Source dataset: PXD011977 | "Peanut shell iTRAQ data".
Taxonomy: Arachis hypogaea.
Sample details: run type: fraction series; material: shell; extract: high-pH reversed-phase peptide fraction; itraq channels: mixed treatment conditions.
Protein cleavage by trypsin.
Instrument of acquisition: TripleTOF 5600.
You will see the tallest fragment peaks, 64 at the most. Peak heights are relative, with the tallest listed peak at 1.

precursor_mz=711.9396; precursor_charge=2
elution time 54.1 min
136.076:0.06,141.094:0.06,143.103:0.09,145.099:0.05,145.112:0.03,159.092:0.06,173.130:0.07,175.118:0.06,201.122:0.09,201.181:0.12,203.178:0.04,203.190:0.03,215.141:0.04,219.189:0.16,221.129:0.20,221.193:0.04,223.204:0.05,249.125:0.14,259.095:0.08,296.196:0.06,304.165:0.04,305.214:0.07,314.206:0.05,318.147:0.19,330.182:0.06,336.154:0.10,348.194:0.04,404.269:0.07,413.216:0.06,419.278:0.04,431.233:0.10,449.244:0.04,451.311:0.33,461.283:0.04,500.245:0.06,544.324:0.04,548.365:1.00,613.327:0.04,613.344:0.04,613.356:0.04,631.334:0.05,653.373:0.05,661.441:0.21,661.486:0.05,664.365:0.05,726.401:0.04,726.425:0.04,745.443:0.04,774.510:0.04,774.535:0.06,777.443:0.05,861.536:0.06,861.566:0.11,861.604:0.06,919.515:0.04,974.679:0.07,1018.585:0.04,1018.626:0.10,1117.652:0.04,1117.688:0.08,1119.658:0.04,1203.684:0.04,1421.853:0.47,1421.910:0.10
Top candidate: TFSLLSLLPK[+304.2054] 99%
Modified residues: an iTRAQ 8-plex tag on K10
Theoretical neutral mass: 1421.8801 Da
Intensity explained: 45%
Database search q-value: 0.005
Stretches of unproven order: T1-F2
Marked peaks: int SL 201.12 | a2 221.13 | b2 249.13 | int SLL-H2O 296.20 | whole tag 305.21 | int SLL 314.21 | b3-H2O 318.15 | b3 336.15 | b4-H2O 431.23 | b4 449.24 | y1 451.31 | b5-H2O 544.32 | y2 548.37 | b6-H2O 631.33 | y4 774.54 | y5 861.57